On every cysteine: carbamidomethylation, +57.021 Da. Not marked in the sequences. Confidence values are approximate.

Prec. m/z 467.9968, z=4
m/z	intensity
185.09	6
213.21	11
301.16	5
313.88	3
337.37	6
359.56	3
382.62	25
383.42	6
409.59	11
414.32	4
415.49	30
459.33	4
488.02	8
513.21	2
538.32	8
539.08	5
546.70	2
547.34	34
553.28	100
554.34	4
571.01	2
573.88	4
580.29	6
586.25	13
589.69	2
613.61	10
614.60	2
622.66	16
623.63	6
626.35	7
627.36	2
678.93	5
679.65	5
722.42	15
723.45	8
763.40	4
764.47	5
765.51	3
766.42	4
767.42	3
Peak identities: 553.28 (y(14)³⁺), 547.34 (y(14)-H2O³⁺ or y(14)-NH3³⁺), 415.49 (y(11)³⁺), 622.66 (y(11)²⁺), 586.25 (y(15)³⁺), 409.59 (y(11)-H2O³⁺ or y(11)-NH3³⁺), 213.21 (b(2)), 613.61 (y(11)-H2O²⁺), 538.32 (y(9)²⁺), 626.35 (b(5)), 678.93 (y(12)²⁺), 573.88 (y(10)²⁺), 513.21 (b(4)), 627.36 (b(5) isotope)
Possible identities:
* LVYHLPATGDELHFTR (0.99)
Mods: none
Elemental formula: C86H129N23O24
Calculated mass: 1867.9581 Da
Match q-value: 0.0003
Order taken from the database: Y3-H4, T8-R16

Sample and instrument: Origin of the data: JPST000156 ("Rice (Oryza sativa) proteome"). The sample derives from Oryza sativa. Recorded for this sample: material: undifferentiated cultured cells; extract: tryptic digest. The sample was digested using trypsin. Which instrument? LTQ Orbitrap. Fragment masses are of low resolution, good to about 0.5 m/z.